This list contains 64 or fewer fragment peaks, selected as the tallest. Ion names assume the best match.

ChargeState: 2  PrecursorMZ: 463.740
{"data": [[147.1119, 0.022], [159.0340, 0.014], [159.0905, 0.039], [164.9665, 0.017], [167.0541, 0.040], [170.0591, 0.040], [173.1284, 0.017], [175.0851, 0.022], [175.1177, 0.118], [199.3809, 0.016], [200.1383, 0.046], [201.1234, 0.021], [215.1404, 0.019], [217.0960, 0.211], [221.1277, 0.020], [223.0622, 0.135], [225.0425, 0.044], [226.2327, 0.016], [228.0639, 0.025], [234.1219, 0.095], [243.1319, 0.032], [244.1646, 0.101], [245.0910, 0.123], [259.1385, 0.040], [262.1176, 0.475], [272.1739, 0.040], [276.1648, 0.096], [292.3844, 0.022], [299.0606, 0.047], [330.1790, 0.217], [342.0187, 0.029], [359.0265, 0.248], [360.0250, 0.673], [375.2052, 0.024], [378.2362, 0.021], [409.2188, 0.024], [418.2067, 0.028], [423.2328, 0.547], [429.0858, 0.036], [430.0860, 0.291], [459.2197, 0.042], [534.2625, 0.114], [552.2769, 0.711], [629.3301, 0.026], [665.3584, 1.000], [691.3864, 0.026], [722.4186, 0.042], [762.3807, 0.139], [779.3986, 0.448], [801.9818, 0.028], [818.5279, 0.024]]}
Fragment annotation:
y1	175.1177
y2	276.1648
y3	423.2328
y4	552.2769
y5	665.3584
y6	779.3986
b2	262.1176
b3	375.2052
y2-NH3	259.1385
y4-H2O	534.2625
y6-NH3	762.3807
b2-NH3	245.0910
a2	234.1219
int(IE)	243.1319
Proposed sequence: FNIEFTR 99%
Bonds covered: 6 of 6; Protein match: Protein arginine N-methyltransferase 1 (PRMT1, Q99873); Observed mass: 925.465 Da; Stretches of unproven order: none

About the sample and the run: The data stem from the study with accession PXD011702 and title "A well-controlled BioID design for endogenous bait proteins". The sample originates from Homo sapiens. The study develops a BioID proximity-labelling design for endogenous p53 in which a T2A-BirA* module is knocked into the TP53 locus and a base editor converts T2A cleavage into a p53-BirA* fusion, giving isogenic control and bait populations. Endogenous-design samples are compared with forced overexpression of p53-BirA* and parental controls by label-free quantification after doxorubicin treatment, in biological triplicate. Conditions of this sample: strain: HCT116; material: cells; treatment: doxorubicin and biotin; dose: doxorubicin 1 µM; biotin 50 µM; time: 24 h; medium: McCoy's 5A with dialyzed FBS; extract: streptavidin enrichment of biotinylated proteins. Proteolysis: trypsin. Tandem mass spectra were obtained on Q Exactive. The peak lists were processed by MaxQuant, which moves fragments of known charge to their 1+ m/z.